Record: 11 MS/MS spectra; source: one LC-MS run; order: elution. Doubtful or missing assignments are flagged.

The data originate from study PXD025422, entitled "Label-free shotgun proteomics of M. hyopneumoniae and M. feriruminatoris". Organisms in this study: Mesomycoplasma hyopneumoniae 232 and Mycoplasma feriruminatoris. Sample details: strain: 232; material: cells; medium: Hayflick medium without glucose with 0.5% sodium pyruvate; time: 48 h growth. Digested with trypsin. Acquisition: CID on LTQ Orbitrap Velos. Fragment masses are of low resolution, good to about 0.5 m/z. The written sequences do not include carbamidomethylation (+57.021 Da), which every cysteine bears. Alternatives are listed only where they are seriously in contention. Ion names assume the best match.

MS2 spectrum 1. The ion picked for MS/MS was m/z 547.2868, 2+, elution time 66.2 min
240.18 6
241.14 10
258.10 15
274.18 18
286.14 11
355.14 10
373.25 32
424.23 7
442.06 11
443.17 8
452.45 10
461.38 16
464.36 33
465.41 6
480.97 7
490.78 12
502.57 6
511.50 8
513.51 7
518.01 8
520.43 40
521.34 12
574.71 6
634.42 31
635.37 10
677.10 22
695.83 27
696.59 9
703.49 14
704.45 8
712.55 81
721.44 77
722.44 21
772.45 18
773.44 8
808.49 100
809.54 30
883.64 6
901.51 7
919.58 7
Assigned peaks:
| m/z | ion |
|---|---|
| 274.18 | y2 +VR |
| 520.43 | y4 +FV |
| 634.42 | y5 +N |
| 721.44 | y6 +S |
| 808.49 | y7 +S |
| 461.38 | y8++ +L |
| 286.14 | b3 +N(deam)GL |
| 919.58 | b9 |
| 452.45 | y8-H2O++ |
| 480.97 | y9-H2O++ |
| 355.14 | b4-H2O |
| 901.51 | b9-H2O |
| 258.10 | a3 |
| 373.25 | b4 or y3 |
| 703.49 | y6-H2O or b7-H2O |
| 521.34 | y4 isotope |
| 635.37 | y5 isotope |
| 722.44 | y6 isotope |
| 809.54 | y7 isotope |
Sequence: N(deam)GLSSNFVVR
Est. probability: 98%
Elemental formula: C47H76N14O16 | Protein match: Large ribosomal subunit protein bL19 (rplS, Q601V5)

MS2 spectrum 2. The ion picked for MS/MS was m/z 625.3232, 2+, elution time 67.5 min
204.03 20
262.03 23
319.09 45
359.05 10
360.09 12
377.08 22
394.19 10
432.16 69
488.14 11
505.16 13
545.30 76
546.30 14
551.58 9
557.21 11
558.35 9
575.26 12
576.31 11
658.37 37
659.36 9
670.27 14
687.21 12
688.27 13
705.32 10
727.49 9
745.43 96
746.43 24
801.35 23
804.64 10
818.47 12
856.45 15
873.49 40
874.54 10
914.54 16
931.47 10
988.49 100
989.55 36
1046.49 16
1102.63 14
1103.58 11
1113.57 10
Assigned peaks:
| m/z | ion |
|---|---|
| 204.03 | y2 +GK |
| 319.09 | y3 +N(deam) |
| 432.16 | y4 +L |
| 545.30 | y5 +L |
| 658.37 | y6 +L |
| 745.43 | y7 +S |
| 873.49 | y8 +Q |
| 988.49 | y9 +D |
| 1102.63 | y10 +N |
| 262.03 | b2 +FN |
| 377.08 | b3 +D |
| 505.16 | b4 +Q |
| 705.32 | b6 +SL |
| 818.47 | b7 +L |
| 931.47 | b8 +L |
| 1046.49 | b9 +N(deam) |
| 856.45 | y8-NH3 |
| 359.05 | b3-H2O |
| 360.09 | b3-NH3 |
| 488.14 | b4-NH3 |
| 575.26 | b5-NH3 |
| 687.21 | b6-H2O |
| 688.27 | b6-NH3 |
| 801.35 | b7-NH3 |
| 546.30 | y5 isotope |
| 659.36 | y6 isotope |
| 746.43 | y7 isotope |
| 874.54 | y8 isotope |
| 989.55 | y9 isotope |
Sequence: FNDQSLLLN(deam)GK
Est. probability: 99%
Elemental formula: C55H88N14O19 | Protein match: DUF1410 domain-containing protein (mhp446, Q600K9)

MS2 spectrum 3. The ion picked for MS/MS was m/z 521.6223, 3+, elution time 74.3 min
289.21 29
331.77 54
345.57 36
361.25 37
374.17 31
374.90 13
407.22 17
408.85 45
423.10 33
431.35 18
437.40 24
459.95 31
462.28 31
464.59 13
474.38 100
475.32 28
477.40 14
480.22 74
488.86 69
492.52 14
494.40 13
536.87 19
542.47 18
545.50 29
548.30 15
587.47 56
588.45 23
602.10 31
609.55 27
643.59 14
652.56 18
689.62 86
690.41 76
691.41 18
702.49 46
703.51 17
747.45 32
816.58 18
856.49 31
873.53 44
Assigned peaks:
| m/z | ion |
|---|---|
| 361.25 | y3 +TLK |
| 474.38 | y4 +L |
| 587.47 | y5 +I |
| 702.49 | y6 +D |
| 816.58 | y7 +N |
| 408.85 | y7++ |
| 873.53 | y8 +G |
| 437.40 | y8++ |
| 542.47 | y10++ +PL |
| 480.22 | b5 |
| 289.21 | b6++ +P |
| 345.57 | b7++ +L |
| 747.45 | b8 +G |
| 374.17 | b8++ |
| 431.35 | b9++ +N |
| 488.86 | b10++ +D |
| 545.50 | b11++ +I |
| 602.10 | b12++ +L |
| 652.56 | b13++ +T |
| 462.28 | b5-H2O |
| 643.59 | b13-H2O++ |
| 475.32 | y4 isotope |
| 588.45 | y5 isotope |
| 703.51 | y6 isotope |
Sequence: DVHGAPLGNDILTLK
Est. probability: 99%
Elemental formula: C69H115N19O22 | Protein match: transketolase (tktA, Q600M4)

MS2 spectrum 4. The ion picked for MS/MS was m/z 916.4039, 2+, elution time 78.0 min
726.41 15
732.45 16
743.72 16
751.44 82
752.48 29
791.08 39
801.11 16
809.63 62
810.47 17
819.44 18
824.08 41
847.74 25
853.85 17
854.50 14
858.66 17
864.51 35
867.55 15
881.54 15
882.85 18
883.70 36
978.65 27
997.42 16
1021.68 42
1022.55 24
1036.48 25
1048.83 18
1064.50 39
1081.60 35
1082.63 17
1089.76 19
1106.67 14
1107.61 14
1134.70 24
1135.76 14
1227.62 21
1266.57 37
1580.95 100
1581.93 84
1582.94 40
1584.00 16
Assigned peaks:
| m/z | ion |
|---|---|
| 751.44 | y6 |
| 864.51 | y7 +L |
| 978.65 | y8 +N |
| 1106.67 | y9 +Q |
| 1266.57 | y10 +C |
| 809.63 | y13++ +MGY |
| 726.41 | b6 |
| 854.50 | b7 +Q |
| 1081.60 | b9 +NL |
| 1064.50 | b9-NH3 |
| 752.48 | y6 isotope |
| 1082.63 | b9 isotope |
Sequence: DVMGYCQNLNN(deam)FDIK
Est. probability: 55%
Runners-up: DVMGYCQNLN(deam)NFDIK [40%]
Protein match: Phosphopentomutase (DeoB, Q601I1)

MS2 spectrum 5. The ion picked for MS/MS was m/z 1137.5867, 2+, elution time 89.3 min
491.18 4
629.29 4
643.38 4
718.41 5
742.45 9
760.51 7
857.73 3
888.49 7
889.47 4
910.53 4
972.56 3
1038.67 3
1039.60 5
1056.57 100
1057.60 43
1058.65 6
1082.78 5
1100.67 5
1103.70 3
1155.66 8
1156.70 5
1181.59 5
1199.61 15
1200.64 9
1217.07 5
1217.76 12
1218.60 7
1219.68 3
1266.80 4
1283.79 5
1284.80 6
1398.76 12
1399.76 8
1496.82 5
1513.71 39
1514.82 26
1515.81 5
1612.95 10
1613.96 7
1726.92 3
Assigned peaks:
| m/z | ion |
|---|---|
| 491.18 | y4 |
| 718.41 | y6 +NL |
| 888.49 | y8 +GL |
| 1056.57 | y10 +PA |
| 1155.66 | y11 +V |
| 1283.79 | y12 +Q |
| 1398.76 | y13 +D |
| 1513.71 | y14 +N(deam) |
| 1612.95 | y15 +V |
| 760.51 | b7 |
| 1217.76 | b11 |
| 1038.67 | y10-H2O |
| 1039.60 | y10-NH3 |
| 1266.80 | y12-NH3 |
| 1496.82 | y14-NH3 |
| 643.38 | b6-H2O |
| 742.45 | b7-H2O |
| 972.56 | b9-H2O |
| 1100.67 | b10-H2O |
| 1199.61 | b11-H2O |
| 889.47 | y8 isotope |
| 1057.60 | y10 isotope |
| 1156.70 | y11 isotope |
| 1218.60 | b11 isotope |
| 1399.76 | y13 isotope |
| 1514.82 | y14 isotope |
| 1613.96 | y15 isotope |
Sequence: LEGTFLVN(deam)DQVPAGLNLTQDK as its M+1 isotope
Est. probability: 75%
Runners-up: LEGTFLVNDQ(deam)VPAGLNLTQDK as its M+1 isotope [15%]
Protein match: Lppt protein (mhp384, Q600S0)

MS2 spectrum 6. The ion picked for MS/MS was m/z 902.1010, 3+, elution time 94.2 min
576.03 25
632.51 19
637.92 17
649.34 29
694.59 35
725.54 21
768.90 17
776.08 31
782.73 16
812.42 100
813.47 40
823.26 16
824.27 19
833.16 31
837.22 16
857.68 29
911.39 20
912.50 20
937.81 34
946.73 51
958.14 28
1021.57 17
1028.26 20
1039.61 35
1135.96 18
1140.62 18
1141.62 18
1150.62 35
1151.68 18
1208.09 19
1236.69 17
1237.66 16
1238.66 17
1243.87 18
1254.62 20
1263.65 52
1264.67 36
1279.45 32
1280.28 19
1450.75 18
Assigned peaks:
| m/z | ion |
|---|---|
| 649.34 | y6 |
| 812.42 | y7 +Y |
| 911.39 | y8 +V |
| 1039.61 | y9 +Q |
| 1140.62 | y10 +T |
| 1254.62 | y11 +N |
| 1150.62 | b10 |
| 576.03 | b10++ |
| 1263.65 | b11 +I |
| 632.51 | b11++ |
| 725.54 | b12++ +W |
| 782.73 | b13++ +N |
| 833.16 | b14++ +T |
| 946.73 | b16++ +QV |
| 1028.26 | b17++ +Y |
| 1208.09 | b20++ +TMQ |
| 1243.87 | b21++ +A |
| 1279.45 | b22++ +A |
| 1021.57 | b9 or y9-H2O |
| 813.47 | y7 isotope |
| 1151.68 | b10 isotope |
| 1264.67 | b11 isotope |
Sequence: SGWVEHDPIEIWNTQVYTMQAAK as its M+1 isotope
Est. probability: 98%
Elemental formula: C122H179N31O37S | Protein match: Glycerol kinase (glpK, Q600T4)

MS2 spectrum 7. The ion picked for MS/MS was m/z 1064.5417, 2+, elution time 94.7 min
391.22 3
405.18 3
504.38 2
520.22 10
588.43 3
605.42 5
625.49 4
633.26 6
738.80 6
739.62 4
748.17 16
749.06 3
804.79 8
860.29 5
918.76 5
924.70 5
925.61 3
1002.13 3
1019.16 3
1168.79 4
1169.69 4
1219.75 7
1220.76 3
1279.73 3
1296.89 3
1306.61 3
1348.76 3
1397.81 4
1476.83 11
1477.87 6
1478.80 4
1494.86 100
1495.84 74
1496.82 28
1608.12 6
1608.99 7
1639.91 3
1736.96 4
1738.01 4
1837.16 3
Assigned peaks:
| m/z | ion |
|---|---|
| 625.49 | y5 |
| 924.70 | y7 +WI |
| 1168.79 | y9 +ED |
| 1296.89 | y10 +Q |
| 1397.81 | y11 +T |
| 1494.86 | y12 +P |
| 748.17 | y12++ |
| 1608.12 | y13 +I |
| 804.79 | y13++ |
| 1736.96 | y14 +E |
| 918.76 | y15++ +V |
| 391.22 | b3 +YQV |
| 520.22 | b4 +E |
| 633.26 | b5 +I |
| 1639.91 | b13 |
| 1279.73 | y10-NH3 |
| 1476.83 | y12-H2O |
| 605.42 | a5 |
| 925.61 | y7 isotope |
| 1169.69 | y9 isotope |
| 1495.84 | y12 isotope |
| 1608.99 | y13 isotope |
| 1738.01 | y14 isotope |
Sequence: YQVEIPTQEDWIHLVEK as its M+1 isotope
Est. probability: 99%
Elemental formula: C98H147N23O30 | Protein match: Ribonucleoside-diphosphate reductase (nrdE, Q601P3)

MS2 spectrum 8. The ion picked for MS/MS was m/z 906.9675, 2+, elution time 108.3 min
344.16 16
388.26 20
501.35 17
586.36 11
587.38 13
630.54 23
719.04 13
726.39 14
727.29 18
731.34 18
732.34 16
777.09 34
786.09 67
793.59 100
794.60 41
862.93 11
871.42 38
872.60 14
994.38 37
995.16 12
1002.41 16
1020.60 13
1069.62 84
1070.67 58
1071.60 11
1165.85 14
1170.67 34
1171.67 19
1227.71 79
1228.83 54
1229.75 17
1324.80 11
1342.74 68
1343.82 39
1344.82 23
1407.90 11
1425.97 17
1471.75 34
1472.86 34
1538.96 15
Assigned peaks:
| m/z | ion |
|---|---|
| 388.26 | y4 |
| 501.35 | y5 +I |
| 630.54 | y6 +E |
| 793.59 | y7 +Y |
| 1069.62 | y9 +YL |
| 1170.67 | y10 +T |
| 1227.71 | y11 +G |
| 1342.74 | y12 +N(deam) |
| 1471.75 | y13 +E |
| 786.09 | y14++ +V |
| 586.36 | b5 |
| 1020.60 | b9 |
| 1324.80 | y12-H2O |
| 777.09 | y14-H2O++ |
| 726.39 | b7-H2O |
| 727.29 | b7-NH3 |
| 794.60 | y7 isotope |
| 1070.67 | y9 isotope |
| 1171.67 | y10 isotope |
| 1228.83 | y11 isotope |
| 1343.82 | y12 isotope |
| 1472.86 | y13 isotope |
Sequence: EIVEN(deam)GTYLYEILAGK
Est. probability: 98%
Elemental formula: C83H129N17O28 | Protein match: Protein p102 (P102, Q601M0)

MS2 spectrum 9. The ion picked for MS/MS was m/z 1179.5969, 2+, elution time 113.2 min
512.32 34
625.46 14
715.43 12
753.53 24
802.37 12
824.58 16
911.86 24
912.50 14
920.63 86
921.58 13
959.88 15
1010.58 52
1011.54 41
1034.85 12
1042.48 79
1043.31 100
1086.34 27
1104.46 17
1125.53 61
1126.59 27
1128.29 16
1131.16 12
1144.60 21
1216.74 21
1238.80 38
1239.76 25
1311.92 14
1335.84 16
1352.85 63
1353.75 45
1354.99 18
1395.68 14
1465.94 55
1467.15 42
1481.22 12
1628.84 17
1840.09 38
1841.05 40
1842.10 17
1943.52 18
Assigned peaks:
| m/z | ion |
|---|---|
| 512.32 | y5 |
| 625.46 | y6 +I |
| 753.53 | y7 +Q |
| 824.58 | y8 +A |
| 1010.58 | y9 +W |
| 1125.53 | y10 +D |
| 1238.80 | y11 +L |
| 1352.85 | y12 +N |
| 1465.94 | y13 +L |
| 1628.84 | y14 +Y |
| 1840.09 | y16 +PN |
| 920.63 | y16++ |
| 1042.48 | y18++ +PF |
| 1086.34 | y19++ +S |
| 1335.84 | y12-NH3 |
| 1011.54 | y9 isotope |
| 1126.59 | y10 isotope |
| 1239.76 | y11 isotope |
| 1353.75 | y12 isotope |
| 1841.05 | y16 isotope |
Sequence: WSPFPNYLNLDWAQIGPNPK as its M+1 isotope
Est. probability: 95%
Elemental formula: C113H157N27O29 | Protein match: Uncharacterized protein (mhp108, Q601U3)

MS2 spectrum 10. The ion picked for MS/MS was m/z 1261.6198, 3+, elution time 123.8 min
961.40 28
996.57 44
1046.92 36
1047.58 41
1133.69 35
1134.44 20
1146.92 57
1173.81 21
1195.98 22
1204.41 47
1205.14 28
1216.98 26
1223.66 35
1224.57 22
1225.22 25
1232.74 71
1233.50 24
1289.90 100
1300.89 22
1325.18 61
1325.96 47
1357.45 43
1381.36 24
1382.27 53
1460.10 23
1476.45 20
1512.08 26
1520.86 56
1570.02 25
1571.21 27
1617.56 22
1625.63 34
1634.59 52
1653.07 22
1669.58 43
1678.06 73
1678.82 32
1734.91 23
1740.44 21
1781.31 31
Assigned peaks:
| m/z | ion |
|---|---|
| 996.57 | y17++ |
| 1289.90 | y23++ |
| 1325.18 | y24++ +A |
| 1570.02 | y28++ |
| 1634.59 | y29++ +E |
| 1678.06 | y30++ +S |
| 1133.69 | b10 |
| 1625.63 | b29++ |
| 1046.92 | y18++ or y28+++ |
| 1146.92 | y20++ or b22-H2O++ |
| 1204.41 | y21++ or b11 |
Sequence: NSLLSEVNYLALGDSLTAGFN(deam)EETYRDFQGTLDK as its M+1 isotope
Est. probability: 60%
Runners-up: NSLLSEVNYLALGDSLTAGFNEETYRDFQ(deam)GTLDK as its M+1 isotope [15%]

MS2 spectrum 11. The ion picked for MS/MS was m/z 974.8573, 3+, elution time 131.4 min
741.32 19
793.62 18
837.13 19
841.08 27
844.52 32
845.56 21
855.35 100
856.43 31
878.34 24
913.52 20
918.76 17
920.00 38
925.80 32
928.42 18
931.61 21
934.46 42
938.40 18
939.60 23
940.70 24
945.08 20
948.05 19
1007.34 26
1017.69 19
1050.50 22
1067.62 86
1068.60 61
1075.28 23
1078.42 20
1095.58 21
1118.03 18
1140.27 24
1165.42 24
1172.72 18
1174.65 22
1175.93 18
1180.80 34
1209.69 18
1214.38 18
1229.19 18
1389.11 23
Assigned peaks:
| m/z | ion |
|---|---|
| 741.32 | y6 |
| 855.35 | y7 +N |
| 1067.62 | y9 +LV |
| 1180.80 | y10 +I |
| 844.52 | b8 |
| 931.61 | b9 +S |
| 1172.72 | b11 +QL |
| 928.42 | b17++ |
| 1050.50 | y9-NH3 |
| 913.52 | b9-H2O |
| 845.56 | b8 isotope |
| 856.43 | y7 isotope |
| 1068.60 | y9 isotope |
Sequence: KLAFISALSQLAQNQQILVNDFSMNK as its M+1 isotope
Est. probability: 65%
Runners-up: KLAFISALSQLAQN(deam)QQILVNDFSMNK [10%]